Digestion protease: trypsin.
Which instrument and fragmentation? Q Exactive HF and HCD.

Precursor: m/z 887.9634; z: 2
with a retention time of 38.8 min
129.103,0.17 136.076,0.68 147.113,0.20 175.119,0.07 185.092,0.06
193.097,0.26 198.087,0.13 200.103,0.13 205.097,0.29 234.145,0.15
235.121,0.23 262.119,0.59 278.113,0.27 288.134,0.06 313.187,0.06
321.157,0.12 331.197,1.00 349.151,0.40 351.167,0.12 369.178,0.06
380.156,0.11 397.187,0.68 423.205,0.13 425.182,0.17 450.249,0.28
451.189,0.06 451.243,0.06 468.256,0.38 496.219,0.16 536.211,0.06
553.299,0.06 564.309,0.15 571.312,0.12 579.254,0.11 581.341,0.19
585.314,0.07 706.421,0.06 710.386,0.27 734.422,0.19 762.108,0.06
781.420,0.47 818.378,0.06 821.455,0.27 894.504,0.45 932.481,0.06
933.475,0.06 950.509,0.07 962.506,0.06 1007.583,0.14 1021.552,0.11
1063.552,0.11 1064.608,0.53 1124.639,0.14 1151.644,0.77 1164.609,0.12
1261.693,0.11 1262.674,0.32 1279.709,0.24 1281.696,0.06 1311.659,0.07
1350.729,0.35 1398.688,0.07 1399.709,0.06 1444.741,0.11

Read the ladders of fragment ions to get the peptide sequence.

The precursor is at m/z 887.9634, its charge is 2+, and its neutral mass is 1773.912 Da.

y ladder, starting at 19.018 for water plus a proton, read from the C-terminus:
y1 147.113: +128.095 = K
y2 234.145: +87.032 = S
y3 331.197: +97.052 = P
y4 468.256: +137.059 = H
y5 581.341: +113.085 = L/I
y6 710.386: +129.045 = E
y7 781.420: +71.034 = A
y8 894.504: +113.084 = L/I
y9 1007.583: +113.079 = L/I
y10 1064.608: +57.025 = G
y11 1151.644: +87.036 = S
y12 1279.709: +128.065 = Q
y13 1350.729: +71.020 = A
From the last y ion to the whole peptide (MH+): 424.19 = a gap that this step does not resolve

Start at 1.007 (a proton) and follow the b series from the N-terminus:
b2 205.097: +204.090 = a gap that could be F + G
b3 262.119: +57.022 = G
b4 425.182: +163.063 = Y
b5 496.219: +71.037 = A

Combined: (204.090 Da)GYAQSGLLAELHPSK. These steps give only the mass of each gap. L = Leu or Ile.

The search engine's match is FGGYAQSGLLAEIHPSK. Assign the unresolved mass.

204.090 = FG (calculated 204.090)
Whole peptide: calculated 1773.905 Da, measured 1773.912.

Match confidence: 99%
Assignments:
ion	m/z
y_3+	331.197
y_11+	1151.644
imm. Y	136.076
a_4+	397.187
b_3+	262.119
y_10+	1064.608
y_7+	781.420
y_8+	894.504
int. GGYA	349.151
y_4+	468.256
y_13+	1350.729
y_12-NH3+	1262.674
b_2+	205.097
y_4-H2O+	450.249
int. GGY	278.113
y_6+	710.386
y_12+	1279.709
int. HP	235.121
y_1+	147.113
y_5+	581.341
y_1-H2O+	129.103
b_4+	425.182
b_5+	496.219
y_2+	234.145
y_5-NH3+	564.309
y_9+	1007.583
int. AQ	200.103
y_12-H2O+	1261.693
y_3-H2O+	313.187
int. PS	185.092